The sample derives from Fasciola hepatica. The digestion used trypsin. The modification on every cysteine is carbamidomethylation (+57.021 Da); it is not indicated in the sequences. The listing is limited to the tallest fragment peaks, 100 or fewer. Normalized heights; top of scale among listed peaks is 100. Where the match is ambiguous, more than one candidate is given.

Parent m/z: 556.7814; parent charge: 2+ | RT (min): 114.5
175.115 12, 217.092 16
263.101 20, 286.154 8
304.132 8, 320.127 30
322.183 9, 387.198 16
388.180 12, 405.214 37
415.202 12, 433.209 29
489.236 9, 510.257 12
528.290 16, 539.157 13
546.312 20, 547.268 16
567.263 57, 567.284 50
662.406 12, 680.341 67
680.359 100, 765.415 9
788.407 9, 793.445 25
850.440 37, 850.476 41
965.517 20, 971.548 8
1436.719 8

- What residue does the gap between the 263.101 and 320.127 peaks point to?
  With a residue mass of 57.021, glycine (G) matches the gap of 57.026.

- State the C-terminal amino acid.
  Arginine, symbol R.

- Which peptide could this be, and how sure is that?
  FDGILGMGFR
Reliability: 0.99

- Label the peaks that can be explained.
  263.101 b2
320.127 b3
322.183 y2
405.214 a4
415.202 b4-H2O
433.209 b4
510.257 y4
528.290 b5-H2O
567.263 y5
680.359 y6
793.445 y7
850.476 y8